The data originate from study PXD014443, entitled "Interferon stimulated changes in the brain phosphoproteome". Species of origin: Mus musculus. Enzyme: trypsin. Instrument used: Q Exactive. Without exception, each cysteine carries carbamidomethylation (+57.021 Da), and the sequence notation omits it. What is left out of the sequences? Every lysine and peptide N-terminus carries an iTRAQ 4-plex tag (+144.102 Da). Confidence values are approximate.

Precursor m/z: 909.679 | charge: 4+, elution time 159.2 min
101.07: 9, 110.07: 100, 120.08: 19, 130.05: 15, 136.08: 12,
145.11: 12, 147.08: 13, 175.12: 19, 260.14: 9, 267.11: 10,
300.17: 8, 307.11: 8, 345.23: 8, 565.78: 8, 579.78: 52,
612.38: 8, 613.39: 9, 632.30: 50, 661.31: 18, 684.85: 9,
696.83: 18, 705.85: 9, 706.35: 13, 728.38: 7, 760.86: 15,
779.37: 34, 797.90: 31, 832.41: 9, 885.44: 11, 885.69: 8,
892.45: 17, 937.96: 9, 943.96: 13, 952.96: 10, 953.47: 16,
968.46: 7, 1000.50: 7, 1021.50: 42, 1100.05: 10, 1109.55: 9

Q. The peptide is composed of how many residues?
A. The peptide is 33 residues long.

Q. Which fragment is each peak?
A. 175.12 [y1]; 300.17 [y6++]; 728.38 [y7]; 684.85 [y14++]; 797.90 [y16++]; 260.14 [b1]; 632.30 [b5]; 779.37 [b6]; 892.45 [b7]; 1021.50 [b8]; 579.78 [b9++]; 661.31 [b10++]; 696.83 [b11++]; 760.86 [b12++]; 937.96 [b16++]; 968.46 [y10-NH3]; 1109.55 [y12-H2O]; 832.41 [y17-H3PO4++]; 952.96 [y20-H3PO4++]; 885.44 [b15-H2O++]; 267.11 [internal EH]; 101.07 [immonium Q]; 110.07 [immonium H]; 120.08 [immonium F]; 136.08 [immonium Y]; 145.11 [intact tag]; 953.47 [y20-H3PO4++ iso1]

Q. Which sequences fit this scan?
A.
1. DSLGDFIEHYAQLGPSS(+79.97)PEQLAAGAEEGGGPRR | 98%

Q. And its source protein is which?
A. Transcriptional regulator protein Pur-beta (Purb, O35295), residues 97 to 129.

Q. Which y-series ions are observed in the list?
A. y1, y6, y7, y14 and y16.